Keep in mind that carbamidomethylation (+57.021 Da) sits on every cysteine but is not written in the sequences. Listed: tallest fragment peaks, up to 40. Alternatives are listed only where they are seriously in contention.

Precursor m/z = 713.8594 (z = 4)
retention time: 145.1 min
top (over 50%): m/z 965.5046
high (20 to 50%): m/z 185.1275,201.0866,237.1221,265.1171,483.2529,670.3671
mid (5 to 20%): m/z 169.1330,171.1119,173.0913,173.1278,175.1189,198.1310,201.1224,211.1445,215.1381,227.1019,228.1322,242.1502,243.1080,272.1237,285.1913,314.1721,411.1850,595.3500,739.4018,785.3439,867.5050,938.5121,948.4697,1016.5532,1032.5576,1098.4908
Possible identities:
1. GGGAAEAAEALAEYIAELTVPEGSPHITK: probable
PTMs: none
Formula: C125H198N32O44
Species: Ruegeria pomeroyi
Peak labels: 228.1322 = y6^3, 243.1080 = b4, 272.1237 = internal AAE, 483.2529 = y9^2, 595.3500 = y5, 739.4018 = y7, 785.3439 = b10, 948.4697 = y9-NH3, 965.5046 = y9, 1098.4908 = b13

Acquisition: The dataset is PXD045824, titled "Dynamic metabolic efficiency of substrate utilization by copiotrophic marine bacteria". Species listed for the study: Alteromonas macleodii and Ruegeria pomeroyi DSS-3. Sample conditions: strain: DSS-3; material: cells; medium: acetate. Proteolysis was carried out with trypsin. Instrument of acquisition: Orbitrap Fusion.